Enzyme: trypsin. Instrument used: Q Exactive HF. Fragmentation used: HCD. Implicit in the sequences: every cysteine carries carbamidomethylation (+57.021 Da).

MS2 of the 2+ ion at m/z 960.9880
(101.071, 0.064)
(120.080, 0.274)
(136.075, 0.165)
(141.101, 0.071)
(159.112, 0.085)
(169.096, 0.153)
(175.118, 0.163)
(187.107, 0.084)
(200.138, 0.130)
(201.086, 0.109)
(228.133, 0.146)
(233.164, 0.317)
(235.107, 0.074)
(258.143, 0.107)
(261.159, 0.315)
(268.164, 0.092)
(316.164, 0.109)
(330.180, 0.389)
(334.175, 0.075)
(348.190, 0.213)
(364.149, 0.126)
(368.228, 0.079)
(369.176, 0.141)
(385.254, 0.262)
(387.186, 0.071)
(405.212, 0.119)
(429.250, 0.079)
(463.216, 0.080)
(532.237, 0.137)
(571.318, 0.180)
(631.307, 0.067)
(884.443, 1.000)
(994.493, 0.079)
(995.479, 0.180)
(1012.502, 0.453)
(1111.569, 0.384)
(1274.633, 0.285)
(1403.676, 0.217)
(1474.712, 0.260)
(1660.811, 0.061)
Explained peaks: 175.118 is y1 | 385.254 is y3 | 571.318 is y5 | 884.443 is y8 | 1012.502 is y9 | 1111.569 is y10 | 1274.633 is y11 | 1403.676 is y12 | 1474.712 is y13 | 1660.811 is y15 | 261.159 is b2 | 348.190 is b3 | 368.228 is y3-NH3 | 994.493 is y9-H2O | 995.479 is y9-NH3 | 330.180 is b3-H2O | 429.250 is b4-H2O | 233.164 is a2 | 159.112 is internal SV-CO | 169.096 is internal SV-H2O | 187.107 is internal SV | 200.138 is internal VQ-CO | 201.086 is internal AE | 228.133 is internal VQ | 235.107 is internal FS | 258.143 is internal SVA | 316.164 is internal FSV-H2O | 334.175 is internal FSV | 364.149 is internal AEY | 387.186 is internal SVAE | 405.212 is internal FSVA | 463.216 is internal VAEY | 101.071 is Imm-Q | 120.080 is Imm-F | 136.075 is Imm-Y
Putative IDs:
1. IFSVAEYVQPSEGEPIR [very high, 99%]
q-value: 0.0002
Order not shown by the fragments: I1-F2, P10-E12, G13-E14, P15-I16